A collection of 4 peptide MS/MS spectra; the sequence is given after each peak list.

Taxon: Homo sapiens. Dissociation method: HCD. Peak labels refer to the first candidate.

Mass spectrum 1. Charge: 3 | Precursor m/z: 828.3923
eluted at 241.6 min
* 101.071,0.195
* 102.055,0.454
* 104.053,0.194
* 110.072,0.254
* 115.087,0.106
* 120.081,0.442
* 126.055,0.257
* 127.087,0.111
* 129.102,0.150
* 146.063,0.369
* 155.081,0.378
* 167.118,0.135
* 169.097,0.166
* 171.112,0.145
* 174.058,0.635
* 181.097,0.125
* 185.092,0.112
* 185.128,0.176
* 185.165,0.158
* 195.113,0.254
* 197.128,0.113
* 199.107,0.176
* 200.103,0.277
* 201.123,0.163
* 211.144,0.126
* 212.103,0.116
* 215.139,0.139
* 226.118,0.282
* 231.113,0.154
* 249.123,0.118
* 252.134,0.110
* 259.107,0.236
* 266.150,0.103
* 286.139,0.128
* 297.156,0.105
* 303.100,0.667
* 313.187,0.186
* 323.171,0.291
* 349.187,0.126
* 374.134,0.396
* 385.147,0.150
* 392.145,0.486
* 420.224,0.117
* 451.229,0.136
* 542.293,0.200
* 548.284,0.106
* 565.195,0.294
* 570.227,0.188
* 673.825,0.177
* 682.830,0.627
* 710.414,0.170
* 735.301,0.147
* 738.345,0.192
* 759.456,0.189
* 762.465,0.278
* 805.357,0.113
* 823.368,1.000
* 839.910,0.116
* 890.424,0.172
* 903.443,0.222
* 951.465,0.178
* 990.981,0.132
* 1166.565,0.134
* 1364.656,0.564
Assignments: Imm-Q (101.071), Imm-E (102.055), Imm-M (104.053), Imm-H (110.072), Imm-F (120.081), internal PG-CO (127.087), a1+ (146.063), internal PG (155.081), internal LG (171.112), b1+ (174.058), internal PT-H2O (181.097), internal AL (185.128), internal PT (199.107), internal GAA (200.103), internal DLG (286.139), b2+ (303.100), internal LGAA (313.187), internal EFD-H2O (374.134), y4+ (385.147), internal EFD (392.145), internal PTSQK (542.293), b4+ (565.195), y7+ (570.227), y15-H2O++ (673.825), y15++ (682.830), b6+ (735.301), y16-H2O++ (738.345), y10-H2O+ (805.357), y10+ (823.368), y20++ (903.443), y11+ (951.465), y13+ (1166.565), y15+ (1364.656)
Top hit: (+42.01)-MEFDLGAALEPTSQKPGVGAGHGGD (very likely)
Theoretical neutral mass: 2482.1435 Da
Intensity explained: 67%
Backbone bonds with an ion: 11 of 24
Protein: Immortalization up-regulated protein (IMUP, Q9GZP8)
Protein's organism: Homo sapiens
Order not fixed by the main ion series: F3-D4, A7-E10, P11-T12, S13-Q14, P16-V18, G19-G21, H22-D25

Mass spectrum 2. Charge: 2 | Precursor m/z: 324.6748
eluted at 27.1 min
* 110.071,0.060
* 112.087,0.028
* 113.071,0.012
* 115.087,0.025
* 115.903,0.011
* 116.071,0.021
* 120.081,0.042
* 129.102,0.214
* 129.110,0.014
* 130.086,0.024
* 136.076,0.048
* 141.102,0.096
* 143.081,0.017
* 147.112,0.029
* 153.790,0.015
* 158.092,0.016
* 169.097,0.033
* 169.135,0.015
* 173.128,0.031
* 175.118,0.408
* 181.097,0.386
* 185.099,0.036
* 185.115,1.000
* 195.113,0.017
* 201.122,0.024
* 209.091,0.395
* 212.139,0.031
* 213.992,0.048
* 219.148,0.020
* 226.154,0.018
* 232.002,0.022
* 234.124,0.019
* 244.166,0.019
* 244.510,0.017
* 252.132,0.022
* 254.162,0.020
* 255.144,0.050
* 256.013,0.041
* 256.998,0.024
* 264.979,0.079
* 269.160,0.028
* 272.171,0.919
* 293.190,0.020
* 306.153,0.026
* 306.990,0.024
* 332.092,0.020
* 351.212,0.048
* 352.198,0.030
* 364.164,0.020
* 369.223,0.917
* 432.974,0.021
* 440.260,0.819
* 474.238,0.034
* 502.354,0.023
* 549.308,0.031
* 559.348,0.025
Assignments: Imm-R-NH3 (112.087), internal PA-CO (141.102), y1-NH3+ (158.092), internal PA (169.097), y1+ (175.118), a2+ (181.097), internal PP (195.113), b2+ (209.091), a3+ (252.132), y2-H2O+ (254.162), y2-NH3+ (255.144), y5++ (269.160), y2+ (272.171), y3-H2O+ (351.212), y3-NH3+ (352.198), y3+ (369.223), y4+ (440.260)
Top hit: (-17.03)-QPAPPR (near certain)
Theoretical neutral mass: 647.3391 Da
Intensity explained: 66%
Backbone bonds with an ion: 5 of 5
Order not fixed by the main ion series: none

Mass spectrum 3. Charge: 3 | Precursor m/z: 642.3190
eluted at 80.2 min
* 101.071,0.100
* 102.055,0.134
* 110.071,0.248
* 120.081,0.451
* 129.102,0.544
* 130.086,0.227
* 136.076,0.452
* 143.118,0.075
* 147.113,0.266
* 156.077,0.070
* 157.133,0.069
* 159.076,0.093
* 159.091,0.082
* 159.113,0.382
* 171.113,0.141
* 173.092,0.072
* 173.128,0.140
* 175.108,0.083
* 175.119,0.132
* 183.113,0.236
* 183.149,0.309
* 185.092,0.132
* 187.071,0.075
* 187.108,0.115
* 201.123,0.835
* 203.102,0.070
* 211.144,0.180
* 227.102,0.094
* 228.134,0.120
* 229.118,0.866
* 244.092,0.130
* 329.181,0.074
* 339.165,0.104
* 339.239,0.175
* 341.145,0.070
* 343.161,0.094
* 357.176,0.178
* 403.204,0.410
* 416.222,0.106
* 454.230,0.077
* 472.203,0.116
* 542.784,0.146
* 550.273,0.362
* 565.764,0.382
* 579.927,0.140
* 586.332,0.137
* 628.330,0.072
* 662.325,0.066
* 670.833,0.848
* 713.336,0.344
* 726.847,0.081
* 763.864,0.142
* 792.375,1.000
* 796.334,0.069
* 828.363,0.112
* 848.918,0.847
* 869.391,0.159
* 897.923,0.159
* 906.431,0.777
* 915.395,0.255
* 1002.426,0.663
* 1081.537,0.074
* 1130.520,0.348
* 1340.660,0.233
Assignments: Imm-E (102.055), Imm-F (120.081), Imm-Y (136.076), internal LG-CO (143.118), internal GE-CO (159.076), internal LG (171.113), y1+ (175.119), internal PI-CO (183.149), internal GE (187.071), a2+ (201.123), internal PI (211.144), internal EP (227.102), internal LGG (228.134), b2+ (229.118), internal GGE (244.092), internal PIK (339.239), internal GGEP (341.145), internal DLGG (343.161), y6++ (357.176), y4+ (403.204), y5+ (550.273), y10++ (565.764), internal PIKSSD (628.330), y12-NH3++ (662.325), y12++ (670.833), y6+ (713.336), y13-NH3++ (726.847), y14++ (763.864), y15++ (792.375), y7+ (828.363), y16++ (848.918), y17-NH3++ (897.923), y17++ (906.431), y8+ (915.395), y9+ (1002.426), y10+ (1130.520), y12+ (1340.660)
Top hit: IDLGGEPIKSSDYFGNGR (near certain)
Theoretical neutral mass: 1923.9327 Da
Intensity explained: 74%
Backbone bonds with an ion: 13 of 17
Order not fixed by the main ion series: G5-E6, P7-I8, G15-G17

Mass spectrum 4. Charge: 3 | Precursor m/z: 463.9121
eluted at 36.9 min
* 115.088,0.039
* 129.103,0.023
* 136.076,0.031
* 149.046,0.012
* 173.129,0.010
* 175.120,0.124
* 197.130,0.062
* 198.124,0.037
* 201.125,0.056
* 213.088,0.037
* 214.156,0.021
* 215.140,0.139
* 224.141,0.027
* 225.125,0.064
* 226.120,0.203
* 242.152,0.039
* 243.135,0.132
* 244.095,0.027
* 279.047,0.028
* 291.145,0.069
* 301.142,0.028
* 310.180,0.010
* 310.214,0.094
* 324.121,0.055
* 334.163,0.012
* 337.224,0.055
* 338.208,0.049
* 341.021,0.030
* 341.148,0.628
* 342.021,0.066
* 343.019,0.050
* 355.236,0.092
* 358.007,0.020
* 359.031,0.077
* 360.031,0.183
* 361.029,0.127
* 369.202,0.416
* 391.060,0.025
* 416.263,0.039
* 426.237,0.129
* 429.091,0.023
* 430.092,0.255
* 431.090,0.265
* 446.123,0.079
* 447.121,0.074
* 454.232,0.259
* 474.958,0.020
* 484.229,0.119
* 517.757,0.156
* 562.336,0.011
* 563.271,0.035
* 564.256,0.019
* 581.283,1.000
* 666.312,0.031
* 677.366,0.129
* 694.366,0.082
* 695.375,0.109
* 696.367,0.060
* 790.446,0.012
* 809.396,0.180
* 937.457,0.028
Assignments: y1+ (175.120), internal PQ-CO (198.124), internal PD (213.088), a2+ (214.156), b2-H2O+ (224.141), b2-NH3+ (225.125), internal PQ (226.120), b2+ (242.152), internal QD (244.095), y5++ (291.145), b3-H2O+ (337.224), b3-NH3+ (338.208), internal PQD (341.148), b3+ (355.236), y3+ (369.202), internal IPQD (454.232), y4+ (484.229), y9++ (517.757), b5-H2O+ (562.336), y5-H2O+ (563.271), y5-NH3+ (564.256), y5+ (581.283), internal PQDIPD (666.312), b6-H2O+ (677.366), y6+ (694.366), b6+ (695.375), b7-H2O+ (790.446), y7+ (809.396), y8+ (937.457)
Top hit: QLIPQDIPDGHR with an M+1 precursor (very likely)
Theoretical neutral mass: 1387.7208 Da
Intensity explained: 64%
Backbone bonds with an ion: 9 of 11
Protein: Protein FAM117B (FAM117B, Q6P1L5)
Protein's organism: Homo sapiens
Order not fixed by the main ion series: Q1-L2, G10-H11